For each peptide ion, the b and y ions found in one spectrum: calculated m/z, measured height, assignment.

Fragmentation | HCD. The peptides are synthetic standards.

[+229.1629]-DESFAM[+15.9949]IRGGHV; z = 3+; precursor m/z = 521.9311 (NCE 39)
<peaks>
• 118.0863/20 [y1]
• 255.1452/13 [y2]
• 312.1666/3 [y3]
• 319.6903/3 [y6(2+)]
• 345.1971/36 [b1]
• 369.1881/7 [y4]
• 428.7265/1 [y8(2+)]
• 474.2397/53 [b2]
• 525.2892/7 [y5]
• 561.2718/100 [b3]
• 598.3026/3 [b8(2+)]
• 626.8133/3 [b9(2+)]
• 638.3733/13 [y6]
• 655.3240/18 [b10(2+)]
• 708.3402/49 [b4]
• 723.8535/5 [b11(2+)]
• 779.3773/29 [b5]
• 785.4087/3 [y7]
• 856.4458/2 [y8]
• 926.4127/2 [b6]
</peaks>

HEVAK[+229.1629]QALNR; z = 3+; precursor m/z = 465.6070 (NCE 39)
<peaks>
• 175.1190/56 [y1]
• 267.1088/100 [b2]
• 289.1619/8 [y2]
• 366.1772/10 [b3]
• 397.7397/9 [b5(2+)]
• 402.2459/8 [y3]
• 437.2143/4 [b4]
• 461.7690/5 [b6(2+)]
• 473.2831/13 [y4]
• 479.8034/14 [y6(2+)]
• 497.2876/10 [b7(2+)]
• 515.3220/46 [y7(2+)]
• 564.8561/93 [y8(2+)]
• 601.3416/14 [y5]
• 629.3774/65 [y9(2+)]
</peaks>

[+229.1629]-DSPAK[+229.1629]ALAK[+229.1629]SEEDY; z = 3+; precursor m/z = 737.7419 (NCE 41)
<peaks>
• 182.0812/6 [y1]
• 297.1081/2 [y2]
• 345.1971/100 [b1]
• 432.2292/45 [b2]
• 479.2921/33 [b5(2+)]
• 514.8107/35 [b6(2+)]
• 529.2819/5 [b3]
• 571.3527/29 [b7(2+)]
• 600.3190/19 [b4]
• 606.8713/18 [b8(2+)]
• 806.4534/4 [y10(2+)]
• 890.4983/6 [y12(2+)]
• 934.0143/7 [y13(2+)]
• 957.5770/8 [b5]
• 999.4832/10 [y6]
• 1070.5204/12 [y7]
• 1141.6981/5 [b7]
• 1183.6044/7 [y8]
• 1212.7352/3 [b8]
• 1254.6415/8 [y9]
</peaks>

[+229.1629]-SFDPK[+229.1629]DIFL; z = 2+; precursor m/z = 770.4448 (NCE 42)
<peaks>
• 279.1703/2 [y2]
• 317.2022/17 [b1]
• 464.2707/10 [b2]
• 481.2996/3 [y6(2+)]
• 517.3077/4 [b5(2+)]
• 574.8212/62 [b6(2+)]
• 579.2976/100 [b3]
• 631.3633/5 [b7(2+)]
• 704.8975/2 [b8(2+)]
• 864.5392/2 [y5]
• 961.5920/25 [y6]
• 1076.6189/2 [y7]
• 1223.6874/1 [y8]
</peaks>

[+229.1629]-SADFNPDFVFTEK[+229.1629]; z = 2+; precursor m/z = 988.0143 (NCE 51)
<peaks>
• 317.2022/36 [b1]
• 376.2757/12 [y1]
• 388.2393/19 [b2]
• 503.2663/100 [b3]
• 606.3660/3 [y3]
• 650.3347/9 [b4]
• 753.4344/1 [y4]
• 764.3776/9 [b5]
• 976.4573/3 [b7]
</peaks>

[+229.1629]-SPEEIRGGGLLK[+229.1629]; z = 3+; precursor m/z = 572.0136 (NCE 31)
<peaks>
• 317.2022/14 [b1]
• 521.8503/100 [y8(2+)]
• 586.3716/14 [y9(2+)]
• 672.3402/57 [b4]
• 699.4193/29 [y11(2+)]
• 773.5082/14 [y6]
</peaks>

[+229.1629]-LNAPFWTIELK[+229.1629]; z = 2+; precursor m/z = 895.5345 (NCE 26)
<peaks>
• 343.2543/35 [b1]
• 376.2757/38 [y1]
• 457.2972/27 [b2]
• 489.3598/37 [y2]
• 528.3343/100 [b3]
• 618.4024/22 [y3]
• 625.3871/2 [b4]
• 631.8710/7 [y8(2+)]
• 731.4865/12 [y4]
• 772.4555/16 [b5]
• 832.5341/21 [y5]
• 958.5348/22 [b6]
• 1018.6135/17 [y6]
• 1059.5825/11 [b7]
• 1165.6819/4 [y7]
• 1172.6665/14 [b8]
• 1262.7346/94 [y8]
• 1301.7091/32 [b9]
• 1333.7717/17 [y9]
• 1414.7932/20 [b10]
• 1447.8147/30 [y10]
</peaks>

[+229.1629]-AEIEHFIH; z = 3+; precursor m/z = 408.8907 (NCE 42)
<peaks>
• 156.0768/85 [y1]
• 269.1608/12 [y2]
• 277.1477/4 [y4(2+)]
• 301.2073/53 [b1]
• 398.2110/4 [y6(2+)]
• 405.2214/4 [b5(2+)]
• 416.2292/5 [y3]
• 430.2499/100 [b2]
• 543.3340/18 [b3]
• 672.3766/23 [b4]
• 809.4355/1 [b5]
</peaks>

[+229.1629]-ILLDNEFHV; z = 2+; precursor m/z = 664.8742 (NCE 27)
<peaks>
• 255.1452/62 [y2]
• 343.2543/7 [b1]
• 402.2136/17 [y3]
• 456.3383/4 [b2]
• 531.2562/1 [y4]
• 569.4224/5 [b3]
• 606.3347/100 [b8(2+)]
• 645.2991/13 [y5]
• 684.4493/23 [b4]
• 798.4922/5 [b5]
• 873.4101/2 [y7]
• 927.5349/37 [b6]
• 986.4942/4 [y8]
• 1074.6033/66 [b7]
</peaks>

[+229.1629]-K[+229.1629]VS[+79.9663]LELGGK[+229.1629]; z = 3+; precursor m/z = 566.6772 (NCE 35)
<peaks>
• 294.2177/28 [b1(2+)]
• 343.7519/28 [b2(2+)]
• 376.2757/23 [y1]
• 433.2972/22 [y2]
• 490.3187/100 [y3]
• 548.3144/39 [b5(2+)]
• 587.4281/7 [b1]
• 603.4027/70 [y4]
• 604.8564/13 [b6(2+)]
• 845.5294/17 [y6]
</peaks>

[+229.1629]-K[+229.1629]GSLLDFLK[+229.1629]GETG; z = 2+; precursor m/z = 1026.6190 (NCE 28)
<peaks>
• 536.8420/5 [b6(2+)]
• 587.4281/36 [b1]
• 644.4496/6 [b2]
• 720.4089/20 [y5]
• 833.4930/6 [y6]
• 844.5657/5 [b4]
• 845.5472/99 [b9(2+)]
• 874.0579/19 [b10(2+)]
• 938.5792/80 [b11(2+)]
• 957.6497/11 [b5]
• 980.5614/100 [y7]
• 989.1030/38 [b12(2+)]
• 1072.6766/91 [b6]
• 1095.5884/9 [y8]
• 1208.6724/5 [y9]
• 1219.7451/6 [b7]
• 1321.7565/5 [y10]
• 1332.8291/8 [b8]
• 1465.8099/12 [y12]
</peaks>

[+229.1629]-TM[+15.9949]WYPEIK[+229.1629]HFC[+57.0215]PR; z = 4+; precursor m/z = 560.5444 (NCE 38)
<peaks>
• 175.1190/3 [y1]
• 272.1717/5 [y2]
• 331.2179/7 [b1]
• 358.6685/3 [y5(2+)]
• 396.2287/2 [y7(3+)]
• 432.2024/5 [y3]
• 471.5938/13 [y9(3+)]
• 478.2533/42 [b2]
• 537.2974/10 [y6(2+)]
• 579.2708/8 [y4]
• 593.8395/15 [y7(2+)]
• 658.3608/12 [y8(2+)]
• 664.3326/28 [b3]
• 706.8871/100 [y9(2+)]
• 716.3297/6 [y5]
• 762.4203/1 [b8(2+)]
• 788.4188/3 [y10(2+)]
• 827.3959/3 [b4]
</peaks>

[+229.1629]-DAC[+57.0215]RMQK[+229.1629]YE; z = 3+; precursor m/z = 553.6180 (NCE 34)
<peaks>
• 148.0604/24 [y1]
• 311.1237/22 [y2]
• 345.1971/65 [b1]
• 366.6866/35 [b4(2+)]
• 416.2343/25 [b2]
• 432.2069/9 [b5(2+)]
• 542.2946/10 [y6(2+)]
• 576.2649/21 [b3]
• 622.3099/6 [y7(2+)]
• 657.8284/100 [y8(2+)]
• 668.3817/32 [y3]
• 796.4402/17 [y4]
• 927.4807/16 [y5]
• 991.4651/5 [b6]
</peaks>

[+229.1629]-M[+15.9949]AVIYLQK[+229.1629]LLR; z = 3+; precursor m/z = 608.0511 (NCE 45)
<peaks>
• 175.1190/100 [y1]
• 288.2030/10 [y2]
• 377.2056/5 [b1]
• 379.7761/3 [y4(2+)]
• 401.2871/11 [y3]
• 443.8054/2 [y5(2+)]
• 448.2427/11 [b2]
• 500.3474/11 [y6(2+)]
• 547.3112/19 [b3]
• 581.8791/14 [y7(2+)]
• 638.4211/14 [y8(2+)]
• 660.3952/13 [b4]
• 687.9553/12 [y9(2+)]
• 723.4739/24 [y10(2+)]
• 758.5450/9 [y4]
• 823.4586/5 [b5]
• 886.6036/16 [y5]
• 999.6876/23 [y6]
• 1162.7510/42 [y7]
• 1275.8350/25 [y8]
• 1374.9034/8 [y9]
</peaks>